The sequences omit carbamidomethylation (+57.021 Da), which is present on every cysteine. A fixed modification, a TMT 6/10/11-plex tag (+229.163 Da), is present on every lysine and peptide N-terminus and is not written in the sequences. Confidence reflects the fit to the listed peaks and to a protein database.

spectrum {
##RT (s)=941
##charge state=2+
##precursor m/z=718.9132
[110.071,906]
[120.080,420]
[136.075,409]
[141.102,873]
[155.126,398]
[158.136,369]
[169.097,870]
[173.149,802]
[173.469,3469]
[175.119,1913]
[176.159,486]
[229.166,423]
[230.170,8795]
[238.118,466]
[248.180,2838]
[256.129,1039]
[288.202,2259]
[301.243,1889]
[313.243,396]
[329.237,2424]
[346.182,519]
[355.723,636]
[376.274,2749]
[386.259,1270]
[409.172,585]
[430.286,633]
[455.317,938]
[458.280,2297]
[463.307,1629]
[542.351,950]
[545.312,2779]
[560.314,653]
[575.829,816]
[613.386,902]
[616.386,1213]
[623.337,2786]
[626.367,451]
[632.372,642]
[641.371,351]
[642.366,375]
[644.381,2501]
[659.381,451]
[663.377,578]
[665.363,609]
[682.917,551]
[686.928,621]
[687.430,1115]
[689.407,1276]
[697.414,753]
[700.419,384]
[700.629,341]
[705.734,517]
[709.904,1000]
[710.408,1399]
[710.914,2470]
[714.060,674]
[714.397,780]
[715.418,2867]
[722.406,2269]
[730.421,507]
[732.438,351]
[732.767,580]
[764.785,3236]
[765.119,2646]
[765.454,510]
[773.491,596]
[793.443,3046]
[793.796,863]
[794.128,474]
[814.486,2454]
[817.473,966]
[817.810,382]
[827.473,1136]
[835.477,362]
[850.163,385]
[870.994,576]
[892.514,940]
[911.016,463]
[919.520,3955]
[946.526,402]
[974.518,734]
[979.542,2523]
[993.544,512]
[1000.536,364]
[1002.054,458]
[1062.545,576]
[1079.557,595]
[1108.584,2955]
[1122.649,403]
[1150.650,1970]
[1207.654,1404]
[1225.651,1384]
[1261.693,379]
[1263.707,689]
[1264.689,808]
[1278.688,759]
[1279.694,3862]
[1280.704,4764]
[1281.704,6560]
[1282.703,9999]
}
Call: VESVAVCSK (99%)
Chemical formula: C56[13C]8H111N13[15N]2O19S | Precursor error: +0.6 ppm | Explained intensity: 36% | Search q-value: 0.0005 | From protein: Uncharacterized protein (CTHT_0034310, G0S662) | Location: 312-320 | Protein's organism: Chaetomium thermophilum | Neutral mass: 1435.812 Da | Residues whose order the peaks leave open: none
Assignments: 230.170 [intact tag] | 301.243 [a1] | 329.237 [b1] | 376.274 [y1] | 430.286 [a2] | 458.280 [b2] | 463.307 [y2] | 545.312 [b3] | 616.386 [a4] | 623.337 [y3] | 626.367 [b4-H2O] | 644.381 [b4] | 709.904 [p-H2O^2] | 710.408 [p-H2O^2 M+1] | 715.418 [b5] | 722.406 [y4] | 793.443 [y5] | 814.486 [b6] | 892.514 [y6] | 946.526 [a7] | 974.518 [b7] | 979.542 [y7] | 1108.584 [y8]

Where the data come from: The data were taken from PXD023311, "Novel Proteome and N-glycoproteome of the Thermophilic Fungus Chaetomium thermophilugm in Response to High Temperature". Sample source (organism): Thermochaetoides thermophila. The protein sample was treated with trypsin for digestion. Instrument used: Q Exactive Plus. Fragmentation used: HCD.